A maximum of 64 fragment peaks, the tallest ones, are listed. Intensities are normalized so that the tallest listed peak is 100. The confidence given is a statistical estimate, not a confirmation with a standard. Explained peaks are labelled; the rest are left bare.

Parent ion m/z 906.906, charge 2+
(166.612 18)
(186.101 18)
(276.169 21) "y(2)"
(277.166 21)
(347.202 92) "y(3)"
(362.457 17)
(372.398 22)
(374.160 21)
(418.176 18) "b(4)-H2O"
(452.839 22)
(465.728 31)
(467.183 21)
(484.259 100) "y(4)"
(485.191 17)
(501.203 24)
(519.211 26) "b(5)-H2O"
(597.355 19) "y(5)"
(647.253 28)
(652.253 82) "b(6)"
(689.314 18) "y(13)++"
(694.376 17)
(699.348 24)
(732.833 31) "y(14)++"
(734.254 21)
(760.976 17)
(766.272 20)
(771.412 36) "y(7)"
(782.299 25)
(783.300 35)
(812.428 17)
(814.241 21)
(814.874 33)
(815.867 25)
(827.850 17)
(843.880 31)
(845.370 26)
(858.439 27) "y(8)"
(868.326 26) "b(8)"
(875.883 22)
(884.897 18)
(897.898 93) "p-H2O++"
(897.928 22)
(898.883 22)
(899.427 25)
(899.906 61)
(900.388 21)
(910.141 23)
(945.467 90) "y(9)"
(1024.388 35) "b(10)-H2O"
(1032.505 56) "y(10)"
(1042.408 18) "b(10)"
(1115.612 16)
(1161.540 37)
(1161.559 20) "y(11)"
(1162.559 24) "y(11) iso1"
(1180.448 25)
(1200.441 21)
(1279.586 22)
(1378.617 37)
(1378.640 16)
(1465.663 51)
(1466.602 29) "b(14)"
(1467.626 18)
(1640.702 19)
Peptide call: [Carbamidomethyl]-AGYSTDESSSSSLHATR
Est. probability: 0.70
Could also be: anything else (confidence 0.30)

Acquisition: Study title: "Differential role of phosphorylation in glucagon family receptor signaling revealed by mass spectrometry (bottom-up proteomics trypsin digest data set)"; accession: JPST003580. The sample derives from Homo sapiens. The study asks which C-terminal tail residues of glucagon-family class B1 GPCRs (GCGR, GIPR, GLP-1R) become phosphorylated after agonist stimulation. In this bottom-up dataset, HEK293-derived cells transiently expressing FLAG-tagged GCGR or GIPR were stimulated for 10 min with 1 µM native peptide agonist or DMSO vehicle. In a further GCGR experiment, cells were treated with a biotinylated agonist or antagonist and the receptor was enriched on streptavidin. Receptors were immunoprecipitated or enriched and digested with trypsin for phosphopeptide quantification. Proteins were cut into peptides with trypsin.